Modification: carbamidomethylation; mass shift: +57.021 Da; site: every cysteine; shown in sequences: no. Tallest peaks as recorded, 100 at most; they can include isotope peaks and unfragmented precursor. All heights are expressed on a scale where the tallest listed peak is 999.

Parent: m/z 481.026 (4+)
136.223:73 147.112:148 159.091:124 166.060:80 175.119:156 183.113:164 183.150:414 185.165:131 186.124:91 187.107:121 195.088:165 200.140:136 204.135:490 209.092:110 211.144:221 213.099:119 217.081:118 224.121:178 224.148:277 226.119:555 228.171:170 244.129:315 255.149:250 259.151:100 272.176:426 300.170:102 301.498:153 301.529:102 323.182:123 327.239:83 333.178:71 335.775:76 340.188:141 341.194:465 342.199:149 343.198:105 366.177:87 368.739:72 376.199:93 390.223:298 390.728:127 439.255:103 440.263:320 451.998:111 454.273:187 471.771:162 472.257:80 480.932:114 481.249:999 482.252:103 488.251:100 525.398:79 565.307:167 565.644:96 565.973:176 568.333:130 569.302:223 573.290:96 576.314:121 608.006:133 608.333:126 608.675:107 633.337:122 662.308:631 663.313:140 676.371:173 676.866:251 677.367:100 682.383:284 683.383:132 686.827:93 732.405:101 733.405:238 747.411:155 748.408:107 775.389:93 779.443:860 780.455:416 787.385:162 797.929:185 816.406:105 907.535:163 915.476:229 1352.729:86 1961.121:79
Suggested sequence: VKVDKSELDKPLEVHGK
Estimated probability: 0.99
Other possibilities: nothing close
Modified residues: none
Chemical formula: C85H145N23O27
Calculated monoisotopic mass: 1920.0680 Da
Backbone bonds with an ion: 13 of 16
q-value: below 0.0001
Peak identities:
y1 147.112
y2-H2O 186.124
y2-NH3 187.107
y2 204.135
b2-NH3 211.144
b2 228.171
y3-H2O 323.182
b3 327.239
int(PLE) 340.188
y3 341.194
y3 isotope 342.199
int(KVD) 343.198
int(EVH) 366.177
y7 2+ 390.223
y7 2+ isotope 390.728
int(PLEV) 439.255
y4 440.263
y8 2+ 454.273
y15 3+ 565.307
y15 3+ isotope 565.644
y15 3+ 2nd isotope 565.973
y10 2+ 568.333
y5 569.302
int(PLEVH) 576.314
y16 3+ 608.006
int(PLEVHG) 633.337
y12 2+ 676.371
y6 682.383
y6 isotope 683.383
b13-H2O 2+ 732.405
y7 779.443
y14 2+ 797.929
y8 907.535

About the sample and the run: This one is from Streptomyces peucetius subsp. caesius. The digest was prepared with trypsin. Mass spectrometer Q Exactive HF, fragmentation HCD.